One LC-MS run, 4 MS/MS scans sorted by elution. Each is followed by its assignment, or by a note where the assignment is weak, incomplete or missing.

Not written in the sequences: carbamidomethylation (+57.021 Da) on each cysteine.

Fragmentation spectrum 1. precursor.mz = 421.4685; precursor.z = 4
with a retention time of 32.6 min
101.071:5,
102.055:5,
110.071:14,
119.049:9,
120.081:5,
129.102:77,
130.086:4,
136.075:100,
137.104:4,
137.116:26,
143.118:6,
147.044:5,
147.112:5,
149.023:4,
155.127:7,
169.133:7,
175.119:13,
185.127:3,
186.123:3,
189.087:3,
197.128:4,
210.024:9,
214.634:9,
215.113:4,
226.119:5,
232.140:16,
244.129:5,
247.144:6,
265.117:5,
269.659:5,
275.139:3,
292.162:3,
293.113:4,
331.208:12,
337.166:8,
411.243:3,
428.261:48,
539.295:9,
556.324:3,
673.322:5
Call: YKYEDKDGKQPVGR [0.90]
Fragment ions:
m/z 101.071: imm(Q)
m/z 102.055: imm(E)
m/z 136.075: imm(Y)
m/z 169.133: int. PV-CO
m/z 175.119: y1
m/z 186.123: int. GK
m/z 197.128: int. PV
m/z 214.634: y4++
m/z 215.113: y2-NH3
m/z 226.119: int. QP
m/z 232.140: y2
m/z 244.129: int. DK
m/z 265.117: int. YE-CO
m/z 275.139: b2-NH3
m/z 292.162: b2
m/z 293.113: int. YE
m/z 331.208: y3
m/z 428.261: y4
m/z 539.295: y5-NH3
m/z 556.324: y5

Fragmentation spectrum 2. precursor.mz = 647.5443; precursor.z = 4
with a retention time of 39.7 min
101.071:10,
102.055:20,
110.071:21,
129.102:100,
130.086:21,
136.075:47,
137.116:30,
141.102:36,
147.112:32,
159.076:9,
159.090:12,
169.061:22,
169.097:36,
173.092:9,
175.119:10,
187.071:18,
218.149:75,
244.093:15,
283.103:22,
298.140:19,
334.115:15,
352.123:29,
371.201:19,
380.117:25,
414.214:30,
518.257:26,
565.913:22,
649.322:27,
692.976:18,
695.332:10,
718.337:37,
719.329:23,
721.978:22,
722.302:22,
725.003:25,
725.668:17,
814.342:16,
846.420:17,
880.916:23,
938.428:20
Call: EGNNPAEN(+0.98)GDAKTDQAQKAEGAGDAK [0.80] or another sequence or form [0.20]
Fragment ions:
m/z 101.071: imm(Q)
m/z 102.055: a1
m/z 129.102: y1-H2O
m/z 130.086: y1-NH3
m/z 147.112: y1
m/z 159.076: a2
m/z 169.061: b2-H2O
m/z 187.071: b2
m/z 218.149: y2
m/z 244.093: int. GDA
m/z 283.103: b3-H2O
m/z 298.140: int. PAE
m/z 518.257: y6
m/z 695.332: y14++
m/z 718.337: y8
m/z 725.003: y22+++
m/z 814.342: b25+++
m/z 846.420: y9
m/z 880.916: y18++
m/z 938.428: y19++

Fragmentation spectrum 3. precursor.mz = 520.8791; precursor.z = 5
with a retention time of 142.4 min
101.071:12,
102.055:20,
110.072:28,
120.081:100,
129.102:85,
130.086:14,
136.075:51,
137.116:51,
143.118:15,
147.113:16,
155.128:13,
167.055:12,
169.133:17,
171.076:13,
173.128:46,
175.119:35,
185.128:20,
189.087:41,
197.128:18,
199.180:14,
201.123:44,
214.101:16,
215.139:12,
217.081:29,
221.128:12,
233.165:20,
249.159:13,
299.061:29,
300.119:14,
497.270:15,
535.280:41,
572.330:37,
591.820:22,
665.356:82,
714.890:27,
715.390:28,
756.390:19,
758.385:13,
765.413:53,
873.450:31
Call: N(+0.98)GKPVTTGVSETVFLPREDHLFR [0.90]
Protein: HLA class II histocompatibility antigen, DR alpha chain (HLA-DRA, P01903); Organism: Homo sapiens
Fragment ions:
m/z 102.055: imm(E)
m/z 110.072: imm(H)
m/z 120.081: imm(F)
m/z 169.133: int. PV-CO
m/z 173.128: int. VT-CO
m/z 175.119: y1
m/z 189.087: int. SE-CO
m/z 197.128: int. PV
m/z 201.123: int. VT
m/z 217.081: int. SE
m/z 497.270: b5
m/z 535.280: y8++
m/z 572.330: y4
m/z 591.820: y9++
m/z 665.356: y10++
m/z 714.890: y11++
m/z 715.390: y11++ iso1
m/z 756.390: b8
m/z 765.413: y12++
m/z 873.450: y14++

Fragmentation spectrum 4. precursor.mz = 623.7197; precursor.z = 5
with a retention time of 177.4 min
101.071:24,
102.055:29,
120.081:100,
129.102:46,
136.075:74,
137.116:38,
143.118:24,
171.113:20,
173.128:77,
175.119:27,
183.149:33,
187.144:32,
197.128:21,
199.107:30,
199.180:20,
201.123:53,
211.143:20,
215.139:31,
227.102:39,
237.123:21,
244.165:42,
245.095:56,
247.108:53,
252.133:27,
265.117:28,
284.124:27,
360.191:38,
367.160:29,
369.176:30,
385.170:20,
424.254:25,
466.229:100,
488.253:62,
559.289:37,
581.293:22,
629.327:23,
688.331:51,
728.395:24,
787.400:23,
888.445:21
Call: YTLPPGVDPTQVSSSLSPEGTLTVEAPM(+15.99)PK [0.90]
Protein: Heat shock protein beta-1 (HSPB1, P04792); Organism: Homo sapiens
Fragment ions:
m/z 101.071: imm(Q)
m/z 102.055: imm(E)
m/z 129.102: y1-H2O
m/z 136.075: imm(Y)
m/z 237.123: a2
m/z 244.165: y2
m/z 247.108: b2-H2O
m/z 252.133: int. PPG
m/z 265.117: b2
m/z 284.124: int. PEG
m/z 360.191: b3-H2O
m/z 369.176: int. PGVD
m/z 385.170: int. PEGT
m/z 424.254: y4-CH4SO
m/z 466.229: int. PPGVD
m/z 488.253: y4
m/z 559.289: y5
m/z 629.327: b6
m/z 688.331: y6
m/z 728.395: b7
m/z 787.400: y7
m/z 888.445: y8

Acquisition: The specimen is from Homo sapiens. Experimental condition: material: breast tumour tissue (FFPE) spiked with super-SILAC mix. The protease here was trypsin. Tandem mass spectra were obtained by HCD.